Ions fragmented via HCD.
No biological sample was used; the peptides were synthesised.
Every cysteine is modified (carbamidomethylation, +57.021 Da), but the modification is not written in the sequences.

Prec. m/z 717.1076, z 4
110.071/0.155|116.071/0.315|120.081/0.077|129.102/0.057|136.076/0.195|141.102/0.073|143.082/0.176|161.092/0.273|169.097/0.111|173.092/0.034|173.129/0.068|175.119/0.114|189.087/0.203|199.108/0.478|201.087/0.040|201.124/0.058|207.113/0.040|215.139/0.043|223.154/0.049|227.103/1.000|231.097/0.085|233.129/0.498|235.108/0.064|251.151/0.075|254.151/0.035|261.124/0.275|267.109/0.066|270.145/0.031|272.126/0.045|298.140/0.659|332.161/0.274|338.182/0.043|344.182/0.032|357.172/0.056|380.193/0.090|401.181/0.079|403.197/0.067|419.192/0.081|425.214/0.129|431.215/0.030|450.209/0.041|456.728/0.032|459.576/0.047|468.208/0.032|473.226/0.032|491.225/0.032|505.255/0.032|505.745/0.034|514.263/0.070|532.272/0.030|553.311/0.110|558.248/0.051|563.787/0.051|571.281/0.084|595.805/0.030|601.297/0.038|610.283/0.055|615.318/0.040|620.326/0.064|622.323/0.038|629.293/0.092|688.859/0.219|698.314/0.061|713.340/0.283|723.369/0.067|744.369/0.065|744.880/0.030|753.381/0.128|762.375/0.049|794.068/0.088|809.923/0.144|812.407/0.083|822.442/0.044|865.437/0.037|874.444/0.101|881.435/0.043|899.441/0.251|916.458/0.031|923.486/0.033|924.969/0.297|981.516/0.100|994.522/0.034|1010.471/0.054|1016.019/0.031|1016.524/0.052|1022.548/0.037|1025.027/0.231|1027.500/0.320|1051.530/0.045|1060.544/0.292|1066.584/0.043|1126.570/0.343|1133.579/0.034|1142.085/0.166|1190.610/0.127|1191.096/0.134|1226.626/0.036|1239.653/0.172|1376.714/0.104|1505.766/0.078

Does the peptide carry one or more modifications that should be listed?
The answer is no.

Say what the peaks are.
110.071 -> immonium H, 136.076 -> immonium Y, 141.102 -> int AP-CO, 161.092 -> a2, 169.097 -> int AP, 173.092 -> int EA-CO, 173.129 -> int SL-CO, 175.119 -> y1, 189.087 -> b2, 199.108 -> int TP, 201.087 -> int EA, 201.124 -> int SL, 207.113 -> int YA-CO, 215.139 -> int LT, 223.154 -> int HL-CO, 227.103 -> int PE, 231.097 -> int TE, 233.129 -> int PY-CO, 235.108 -> int YA, 251.151 -> int HL, 261.124 -> int PY, 267.109 -> int EH, 298.140 -> int PEA, 332.161 -> int APY, 338.182 -> y2, 344.182 -> int LTE, 357.172 -> y5^2, 380.193 -> int IEH, 403.197 -> int APYA, 419.192 -> int PYAS, 425.214 -> y3, 431.215 -> int SLTE, 459.576 -> y11^3, 468.208 -> b5-H2O, 473.226 -> int TEIE, 505.745 -> y8-NH3^2, 553.311 -> y4, 563.787 -> y9^2, 620.326 -> y10^2, 629.293 -> int PEAPYA, 688.859 -> y11^2, 713.340 -> y5, 744.369 -> y12-H2O^2, 753.381 -> y12^2, 794.068 -> y20^3, 809.923 -> y13^2, 812.407 -> y6, 865.437 -> y14-H2O^2, 874.444 -> y14^2, 881.435 -> y7-H2O, 899.441 -> y7, 916.458 -> y15-NH3^2, 924.969 -> y15^2, 981.516 -> y16^2, 1010.471 -> y8-NH3, 1016.019 -> y17-H2O^2, 1016.524 -> y17-H2O^2 iso1, 1025.027 -> y17^2, 1027.500 -> y8, 1060.544 -> y18^2, 1126.570 -> y9, 1142.085 -> y19^2, 1190.610 -> y20^2, 1239.653 -> y10, 1376.714 -> y11, 1505.766 -> y12

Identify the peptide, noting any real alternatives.
STPEAPYASLTEIEHLVQSVCKSYR
Confidence: almost certain

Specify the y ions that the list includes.
y1, y2, y3, y4, y5, y6, y7, y8, y9, y10, y11, y12, y13, y14, y15, y16, y17, y18, y19 and y20.

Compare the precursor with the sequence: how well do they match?
That is an error of -0.1 ppm, since the calculated m/z is 717.1076.